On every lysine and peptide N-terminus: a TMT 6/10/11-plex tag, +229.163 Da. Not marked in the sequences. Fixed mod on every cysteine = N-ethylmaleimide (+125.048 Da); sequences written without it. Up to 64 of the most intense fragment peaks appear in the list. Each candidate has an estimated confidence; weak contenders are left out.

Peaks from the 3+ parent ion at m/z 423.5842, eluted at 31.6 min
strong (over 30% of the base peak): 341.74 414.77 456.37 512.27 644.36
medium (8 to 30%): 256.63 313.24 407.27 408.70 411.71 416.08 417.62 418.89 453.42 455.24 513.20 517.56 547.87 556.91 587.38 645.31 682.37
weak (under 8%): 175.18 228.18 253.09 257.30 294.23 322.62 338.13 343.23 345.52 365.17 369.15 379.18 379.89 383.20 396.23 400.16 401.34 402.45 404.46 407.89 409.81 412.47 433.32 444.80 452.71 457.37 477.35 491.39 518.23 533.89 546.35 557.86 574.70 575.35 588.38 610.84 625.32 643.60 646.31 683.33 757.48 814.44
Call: QPAVMPVAAR
Confidence: 95%
Mods: only the fixed ones; Elemental formula: C53[13C]4H98N15[15N]O14S; Monoisotopic mass: 1267.7274 Da; Precursor error: +2.7 ppm; Bonds covered: 7 of 9; Source protein: RIKEN cDNA 4933427D14 gene (4933427D14Rik, A0A0N4SUT6)
Peak identities: y_1 at 175.18, y_5^2+ at 257.30, b_4^2+ at 313.24, y_6^2+ at 322.62, y_4 at 416.08, prec-H2O^3+ at 417.62, b_2 at 455.24, y_9^2+ at 456.37, b_8^2+ at 512.27, b_9^2+ at 547.87, b_4 at 625.32, y_6 at 644.36, y_6 13C at 645.31, y_8 at 814.44

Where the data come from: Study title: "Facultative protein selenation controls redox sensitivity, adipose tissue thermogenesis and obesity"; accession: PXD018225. Species: Mus musculus. The protein sample was treated with trypsin for digestion. MS/MS on LTQ Orbitrap Velos, fragmentation by CID. Low-resolution MS/MS; allow 0.5 m/z on fragment masses.